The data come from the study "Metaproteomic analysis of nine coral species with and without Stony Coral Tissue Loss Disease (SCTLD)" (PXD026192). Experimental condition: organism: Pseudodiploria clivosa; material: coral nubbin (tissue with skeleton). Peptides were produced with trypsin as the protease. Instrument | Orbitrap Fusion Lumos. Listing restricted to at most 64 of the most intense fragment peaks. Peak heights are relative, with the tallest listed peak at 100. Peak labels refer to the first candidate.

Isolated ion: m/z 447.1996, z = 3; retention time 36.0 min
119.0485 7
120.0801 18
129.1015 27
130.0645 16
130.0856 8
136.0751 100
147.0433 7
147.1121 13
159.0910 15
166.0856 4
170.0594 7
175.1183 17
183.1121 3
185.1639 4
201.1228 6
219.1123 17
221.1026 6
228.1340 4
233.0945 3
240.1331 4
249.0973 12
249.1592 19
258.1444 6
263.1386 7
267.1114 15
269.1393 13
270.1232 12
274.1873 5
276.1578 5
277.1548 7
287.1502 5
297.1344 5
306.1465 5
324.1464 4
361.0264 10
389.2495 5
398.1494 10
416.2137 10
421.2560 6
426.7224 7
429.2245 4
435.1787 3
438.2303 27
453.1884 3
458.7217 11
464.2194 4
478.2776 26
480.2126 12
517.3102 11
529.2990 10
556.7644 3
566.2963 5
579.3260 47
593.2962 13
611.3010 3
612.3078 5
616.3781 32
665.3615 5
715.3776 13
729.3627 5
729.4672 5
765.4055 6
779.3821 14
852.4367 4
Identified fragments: 147.1121 (y1), 276.1578 (y2), 480.2126 (y4), 593.2962 (y5), 779.3821 (y6), 458.7217 (y7^2), 129.1015 (y1-H2O), 130.0856 (y1-NH3), 258.1444 (y2-H2O), 416.2137 (y4-CH4SO), 529.2990 (y5-CH4SO), 715.3776 (y6-CH4SO), 852.4367 (y7-CH4SO), 426.7224 (y7-CH4SO^2), 267.1114 (a2), 398.1494 (internal MEH), 435.1787 (internal EHW-H2O), 453.1884 (internal EHW), 136.0751 (imm Y), 159.0910 (imm W)
Proposed sequence: YMEHWLGM(ox)EK [probable, 95%]
Formula: C60H86N14O17S2 | Theoretical neutral mass: 1338.5737 Da | Mass error: +2.5 ppm | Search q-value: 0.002 | Precursor neutral mass: 1338.577 Da | Order taken from the database: Y1-E3, G7-M8